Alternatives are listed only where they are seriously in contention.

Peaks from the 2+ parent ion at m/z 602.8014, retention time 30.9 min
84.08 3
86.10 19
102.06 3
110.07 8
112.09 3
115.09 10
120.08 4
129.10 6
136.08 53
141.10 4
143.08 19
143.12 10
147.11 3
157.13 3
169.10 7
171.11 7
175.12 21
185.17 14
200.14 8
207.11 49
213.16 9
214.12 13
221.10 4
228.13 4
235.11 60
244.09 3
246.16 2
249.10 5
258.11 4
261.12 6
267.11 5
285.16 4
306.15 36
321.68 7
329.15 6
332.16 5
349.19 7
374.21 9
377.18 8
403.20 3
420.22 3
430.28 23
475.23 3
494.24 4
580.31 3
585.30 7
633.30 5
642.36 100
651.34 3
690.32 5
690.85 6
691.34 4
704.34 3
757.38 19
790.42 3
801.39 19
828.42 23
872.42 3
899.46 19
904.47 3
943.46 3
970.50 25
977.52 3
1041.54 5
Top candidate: YAAAADPDALAR (0.99)
Mods: none
Error: -0.1 ppm
Cleavages seen: 8 of 11
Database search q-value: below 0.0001
Protein: Peptidase M48 domain-containing protein (FRAAL3843, Q0RJ28)
Residues: 266-277
Marked peaks: 175.12 -> y1; 246.16 -> y2; 430.28 -> y4; 642.36 -> y6; 321.68 -> y6²⁺; 757.38 -> y7; 828.42 -> y8; 899.46 -> y9; 970.50 -> y10; 235.11 -> b2; 306.15 -> b3; 377.18 -> b4; 207.11 -> a2; 349.19 -> a4; 115.09 -> AA-CO internal; 143.08 -> AA internal; 214.12 -> AAA internal; 258.11 -> AAD internal; 285.16 -> AAAA internal; 329.15 -> AAAD internal; 86.10 -> Imm-L/I; 112.09 -> Imm-R-NH3; 136.08 -> Imm-Y
Probably mixed in: VIAAAPPATAAAPASAGGERG (3+), giving 213.16 -> b2; 475.23 -> y5; 633.30 -> y7; 704.34 -> y8; 801.39 -> y9; 872.42 -> y10; 943.46 -> y11

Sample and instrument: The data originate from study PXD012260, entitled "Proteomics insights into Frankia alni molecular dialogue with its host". Derived from Frankia alni ACN14a. Conditions of this sample: strain: ACN14a. Digestion was done with trypsin. The mass spectrometer was Q Exactive.